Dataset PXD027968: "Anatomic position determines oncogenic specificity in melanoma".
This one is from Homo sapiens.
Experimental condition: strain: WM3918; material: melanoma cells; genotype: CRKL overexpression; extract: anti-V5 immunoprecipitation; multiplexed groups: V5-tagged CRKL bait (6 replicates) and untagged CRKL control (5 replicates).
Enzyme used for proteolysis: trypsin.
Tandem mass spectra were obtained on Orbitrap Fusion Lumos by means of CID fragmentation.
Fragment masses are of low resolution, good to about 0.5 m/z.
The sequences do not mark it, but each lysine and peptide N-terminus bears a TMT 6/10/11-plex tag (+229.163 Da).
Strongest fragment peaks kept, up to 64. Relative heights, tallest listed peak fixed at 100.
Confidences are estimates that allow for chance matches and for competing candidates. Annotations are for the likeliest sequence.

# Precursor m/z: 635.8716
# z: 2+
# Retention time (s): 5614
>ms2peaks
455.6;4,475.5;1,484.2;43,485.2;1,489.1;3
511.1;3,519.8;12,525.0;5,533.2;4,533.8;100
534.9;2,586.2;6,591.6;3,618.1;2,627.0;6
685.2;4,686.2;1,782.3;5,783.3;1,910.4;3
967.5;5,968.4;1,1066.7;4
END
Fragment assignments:
y4	489.1
y6	685.2
b4	586.2
b6	782.3
b7	910.4
b8	967.5
p-H2O++	627.0
y6 isotope	686.2
b6 isotope	783.3
b8 isotope	968.4
Ranked matches: {"AIATPVQGVW": "fairly high"}
Precursor error: +0.2 ppm
Intensity explained: 16%
Bond coverage: 4 of 9
Taxon: Homo sapiens
Measured neutral mass: 1269.729 Da
Cleavage: one end was not made by the enzyme
Stretches of unproven order: A1-T4, P5-V6, V9-W10